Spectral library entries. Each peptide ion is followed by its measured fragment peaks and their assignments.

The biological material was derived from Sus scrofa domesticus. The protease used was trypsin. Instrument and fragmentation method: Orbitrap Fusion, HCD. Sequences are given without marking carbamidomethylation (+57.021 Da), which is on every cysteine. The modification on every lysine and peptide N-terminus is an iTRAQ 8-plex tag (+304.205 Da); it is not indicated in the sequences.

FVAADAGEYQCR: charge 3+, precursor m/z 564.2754
110.072=242, 129.066=62 [internal AG], 136.076=652 [imm. Y], 139.087=115, 141.066=62,
141.093=179, 143.082=89 [internal AA], 143.102=221, 145.099=91, 145.112=83,
147.110=187, 149.117=115, 153.107=126, 157.097=71, 158.081=74,
158.093=83 [y1-NH3], 159.077=120 [internal AD-CO], 159.105=114, 160.089=67, 161.111=100,
163.112=79, 175.119=295 [y1], 187.072=176 [internal AD], 201.180=248, 203.184=290,
205.190=163, 219.191=208, 221.194=238, 223.201=119, 247.108=59,
258.109=147 [internal AAD], 281.185=59, 292.129=79 [internal YQ], 305.208=296, 318.124=131 [y2-NH3],
335.149=157 [y2], 392.239=68, 418.293=135, 420.235=88, 424.282=164 [a1],
440.276=229, 446.183=106 [y3-NH3], 451.317=484, 452.275=1000, 463.209=216 [y3],
506.282=123, 523.351=112 [a2], 551.345=712 [b2], 562.348=181, 579.374=90,
580.362=82, 622.383=452 [b3], 626.272=438 [y4], 693.427=71 [b4], 695.380=98,
752.350=61, 755.313=127 [y5], 808.446=287 [b5], 812.335=466 [y6], 814.331=71,
836.440=88, 867.377=404, 883.373=240 [y7], 998.406=202 [y8]
Match probability: 0.99

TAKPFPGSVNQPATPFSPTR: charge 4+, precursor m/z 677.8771
110.072=163, 139.087=139, 141.093=99, 141.103=145 [internal PA-CO], 143.102=122,
147.110=131, 149.117=142, 155.081=82 [internal PG], 157.097=87, 169.097=265 [internal PA],
175.119=240 [y1], 201.181=194, 203.184=235, 205.191=248, 217.134=177 [internal PF-CO],
219.191=148, 221.195=174, 223.201=173, 224.103=134, 242.116=155,
245.129=106 [internal PF], 270.145=121 [internal PAT], 305.207=188, 313.188=93, 352.691=99 [y6++],
356.194=152 [y3-NH3], 373.221=121 [y3], 406.255=123 [b1], 430.257=139, 451.315=159,
454.797=82, 455.228=145, 455.296=772 [b3++], 460.251=178 [y4], 472.252=83,
477.291=112 [b2], 498.344=83, 563.366=271, 576.859=87, 577.358=780 [b5++],
583.284=160 [internal PGSVNQ], 605.390=114, 607.320=189 [y5], 645.343=83, 654.399=133 [b7++],
683.916=100, 684.413=109, 687.369=132, 688.907=285 [b8-H2O++], 697.911=290 [b8++],
704.374=1000 [y6], 733.456=95, 747.448=110 [b9++], 758.400=114, 761.402=128,
804.469=209 [b10++], 805.424=312 [y7], 849.512=89, 859.983=81 [b11-NH3++], 868.497=127 [b11++],
876.457=194 [y8], 909.596=139 [b3], 955.505=106 [y9-H2O], 973.511=766 [y9]
Match probability: 0.99

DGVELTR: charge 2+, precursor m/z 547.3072
110.072=972, 129.102=94, 136.076=119, 139.087=223, 141.094=331,
143.102=292, 145.099=142, 145.110=99, 147.110=289, 149.117=142,
153.108=189, 157.097=278, 158.081=209, 158.093=127 [y1-NH3], 159.104=332,
160.088=211, 161.111=179, 162.095=64, 163.098=74, 163.111=188,
170.101=59, 175.119=625 [y1], 183.113=99, 188.109=71, 189.090=79,
201.180=449, 203.184=644, 205.191=325, 211.108=66, 219.191=267,
221.194=373, 223.201=173, 232.140=113, 259.140=156 [y2-NH3], 262.152=175,
276.168=63 [y2], 286.139=69 [internal GVE], 303.194=97, 305.207=245, 322.235=75,
323.218=150, 369.257=61, 389.251=211 [y3], 401.165=70, 404.276=67,
420.235=573 [b1], 434.252=74, 436.248=85, 440.279=146, 442.268=121,
444.278=60, 451.314=451, 477.258=107 [b2], 486.799=100, 576.324=137 [b3],
674.384=885 [y6], 700.363=64, 705.368=178 [b4], 706.363=66, 743.404=89,
771.399=59, 772.388=159, 789.411=1000, 947.511=140
Match probability: 0.99

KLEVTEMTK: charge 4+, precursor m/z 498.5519
129.102=34, 139.087=53, 141.094=95, 143.102=94, 145.100=48,
145.110=38, 147.110=107, 149.117=62, 153.107=134, 157.097=29,
159.104=46, 160.079=28, 163.111=39, 183.113=65, 201.179=194,
203.103=35 [internal TE-CO], 203.184=227, 205.191=132, 211.108=35, 219.191=155,
221.194=180, 223.201=93, 231.098=48 [internal TE], 233.096=31 [internal MT], 243.134=35 [internal LE],
276.684=57 [y2++], 294.145=28, 305.207=150, 312.155=38, 322.233=44,
355.258=44, 368.755=94, 369.255=697 [b1++], 388.283=42, 411.801=103,
418.292=56, 425.297=48, 425.798=390 [b2++], 433.304=34 [y1-H2O], 450.312=33,
451.314=498 [y1], 476.322=183, 489.818=125, 490.319=1000 [b3++], 508.335=37,
525.855=76, 539.354=31, 539.854=211 [b4++], 546.349=50, 552.362=344 [y2],
562.348=41, 568.368=69, 580.873=36, 581.372=272 [b5-H2O++], 590.379=108 [b5++],
617.390=43, 619.320=28, 640.901=64, 645.895=58 [b6-H2O++], 654.899=150 [b6++],
665.392=43 [y3-H2O], 675.430=69, 683.403=81 [y3], 857.535=31
Match probability: 0.99